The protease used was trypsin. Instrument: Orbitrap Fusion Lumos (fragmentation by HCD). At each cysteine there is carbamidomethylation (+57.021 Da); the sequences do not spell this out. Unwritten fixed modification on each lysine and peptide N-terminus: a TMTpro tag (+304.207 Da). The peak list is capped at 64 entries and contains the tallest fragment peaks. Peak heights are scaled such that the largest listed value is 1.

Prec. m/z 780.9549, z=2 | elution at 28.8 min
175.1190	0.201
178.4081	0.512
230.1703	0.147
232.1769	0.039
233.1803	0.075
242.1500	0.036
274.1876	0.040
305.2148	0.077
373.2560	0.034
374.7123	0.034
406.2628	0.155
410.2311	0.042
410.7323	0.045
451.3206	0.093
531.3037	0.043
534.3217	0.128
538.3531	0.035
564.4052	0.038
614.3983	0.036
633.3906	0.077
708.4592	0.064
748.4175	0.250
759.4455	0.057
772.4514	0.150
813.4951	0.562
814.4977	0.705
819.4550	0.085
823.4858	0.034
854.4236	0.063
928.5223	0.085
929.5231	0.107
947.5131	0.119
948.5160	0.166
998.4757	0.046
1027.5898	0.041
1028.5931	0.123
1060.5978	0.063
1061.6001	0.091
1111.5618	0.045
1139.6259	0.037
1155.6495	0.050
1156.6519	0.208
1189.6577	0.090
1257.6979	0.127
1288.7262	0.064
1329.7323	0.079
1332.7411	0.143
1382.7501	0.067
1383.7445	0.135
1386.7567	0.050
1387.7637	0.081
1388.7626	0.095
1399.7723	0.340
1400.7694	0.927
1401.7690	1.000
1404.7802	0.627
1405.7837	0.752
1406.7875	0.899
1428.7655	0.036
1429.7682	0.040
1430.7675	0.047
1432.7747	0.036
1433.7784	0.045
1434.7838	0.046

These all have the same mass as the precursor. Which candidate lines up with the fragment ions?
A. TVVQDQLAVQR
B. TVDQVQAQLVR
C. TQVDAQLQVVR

C, sequence TQVDAQLQVVR.

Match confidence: 99%
Annotation: 175.1190 -> y(1), 274.1876 -> y(2), 305.2148 -> whole tag, 373.2560 -> y(3), 406.2628 -> b(1), 534.3217 -> b(2), 614.3983 -> y(5), 633.3906 -> b(3), 748.4175 -> b(4), 813.4951 -> y(7), 819.4550 -> b(5), 928.5223 -> y(8), 947.5131 -> b(6), 1027.5898 -> y(9), 1060.5978 -> b(7), 1155.6495 -> y(10)